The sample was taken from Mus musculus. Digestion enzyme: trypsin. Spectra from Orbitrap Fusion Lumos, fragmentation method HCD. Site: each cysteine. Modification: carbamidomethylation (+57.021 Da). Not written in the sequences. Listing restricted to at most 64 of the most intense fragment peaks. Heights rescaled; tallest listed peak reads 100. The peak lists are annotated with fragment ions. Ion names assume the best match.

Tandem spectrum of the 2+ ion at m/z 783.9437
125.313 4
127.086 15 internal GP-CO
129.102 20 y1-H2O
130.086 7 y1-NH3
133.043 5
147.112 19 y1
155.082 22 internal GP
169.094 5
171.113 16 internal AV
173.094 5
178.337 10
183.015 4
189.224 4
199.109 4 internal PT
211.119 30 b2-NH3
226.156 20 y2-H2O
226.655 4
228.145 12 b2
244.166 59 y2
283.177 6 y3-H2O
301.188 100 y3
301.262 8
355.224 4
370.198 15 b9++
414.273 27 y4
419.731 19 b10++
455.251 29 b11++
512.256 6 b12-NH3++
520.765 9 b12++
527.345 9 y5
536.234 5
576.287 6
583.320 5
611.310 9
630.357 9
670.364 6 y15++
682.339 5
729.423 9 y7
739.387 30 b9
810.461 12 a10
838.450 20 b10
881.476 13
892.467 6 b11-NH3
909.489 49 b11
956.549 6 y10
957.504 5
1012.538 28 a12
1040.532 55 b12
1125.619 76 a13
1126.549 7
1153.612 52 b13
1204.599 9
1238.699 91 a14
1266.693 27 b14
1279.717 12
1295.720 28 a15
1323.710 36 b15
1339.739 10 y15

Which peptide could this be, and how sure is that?
ARPTGGAGAVAMLIGPK
Confidence: almost certain

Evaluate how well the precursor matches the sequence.
Theory gives m/z 783.9429; the error is then +1.1 ppm.

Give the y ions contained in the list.
y1, y2, y3, y4, y5, y7, y10 and y15.